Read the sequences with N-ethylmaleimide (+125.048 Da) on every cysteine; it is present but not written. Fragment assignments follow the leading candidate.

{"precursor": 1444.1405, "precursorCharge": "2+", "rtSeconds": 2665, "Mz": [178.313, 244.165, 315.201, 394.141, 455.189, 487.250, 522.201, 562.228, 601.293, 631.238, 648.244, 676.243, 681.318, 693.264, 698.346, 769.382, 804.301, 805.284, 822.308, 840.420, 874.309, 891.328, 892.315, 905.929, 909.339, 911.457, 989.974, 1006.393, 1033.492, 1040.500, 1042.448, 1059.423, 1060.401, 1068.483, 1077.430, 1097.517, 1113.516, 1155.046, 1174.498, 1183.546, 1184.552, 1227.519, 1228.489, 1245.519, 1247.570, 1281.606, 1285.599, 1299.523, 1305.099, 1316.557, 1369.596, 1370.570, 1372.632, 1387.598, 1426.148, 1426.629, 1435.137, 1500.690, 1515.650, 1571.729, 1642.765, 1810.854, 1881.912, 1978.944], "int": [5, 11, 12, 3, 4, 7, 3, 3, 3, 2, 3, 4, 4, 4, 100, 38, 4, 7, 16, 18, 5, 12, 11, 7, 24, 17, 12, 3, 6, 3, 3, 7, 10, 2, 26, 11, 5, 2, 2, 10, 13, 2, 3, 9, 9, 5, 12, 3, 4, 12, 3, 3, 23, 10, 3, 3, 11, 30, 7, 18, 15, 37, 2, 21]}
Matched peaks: 244.17 y2 | 315.20 y3 | 487.25 y5 | 601.29 y6 | 698.35 y7 | 769.38 y8 | 840.42 y9 | 911.46 y10 | 1040.50 y11 | 1097.52 y12 | 1184.55 y13 | 1285.60 y14 | 1372.63 y15 | 1500.69 y17 | 1571.73 y18 | 1642.77 y19 | 1810.85 y21 | 905.93 y21++ | 1978.94 y23 | 989.97 y23++ | 1033.49 y24++ | 1183.55 y27++ | 1247.57 y29++ | 1305.10 y30++ | 394.14 b3 | 522.20 b5 | 693.26 b7 | 822.31 b8 | 909.34 b9 | 1006.39 b10 | 1077.43 b11 | 1245.52 b13 | 1316.56 b14 | 1387.60 b15 | 1515.65 b17 | 681.32 y7-NH3 | 676.24 b7-NH3 | 804.30 b8-H2O | 805.28 b8-NH3 | 891.33 b9-H2O | 892.32 b9-NH3 | 1059.42 b11-H2O | 1060.40 b11-NH3 | 1227.52 b13-H2O | 1228.49 b13-NH3 | 1299.52 b14-NH3 | 1370.57 b15-NH3 | 1435.14 precursor-H2O++ | 455.19 PNGDA internal
Proposed sequence: MFDGAGNESPAPAAAGASTSGEAAAPNGDAPK
Confidence: 99%
Lower-ranked matches: none
Chemical formula: C119H183N35O47S | Theoretical neutral mass: 2886.2726 Da | Mass error: -2.1 ppm | Share of listed intensity explained: 93% | Bond coverage: 24 of 31 | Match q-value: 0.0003 | Protein match: BY PROTMAP: gi|472586535|gb|EMS24054.1| PWWP domain contaning protein [Rhodosporidium toruloides NP11] gi|647397938|emb|CDR41385.1| RHTO0S06e01376g1_1 [Rhodosporidium toruloides] (FGENESH: predicted gene_2.57, A0A0K3C8S0) | Taxon: Rhodotorula toruloides

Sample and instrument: The study covers Yarrowia lipolytica and Rhodotorula toruloides. Conditions of this sample: strain: IFO0880; material: cells; method: label-free data-dependent acquisition, Orbitrap Fusion Lumos. Proteins were proteolysed with trypsin. Fragmentation type: HCD.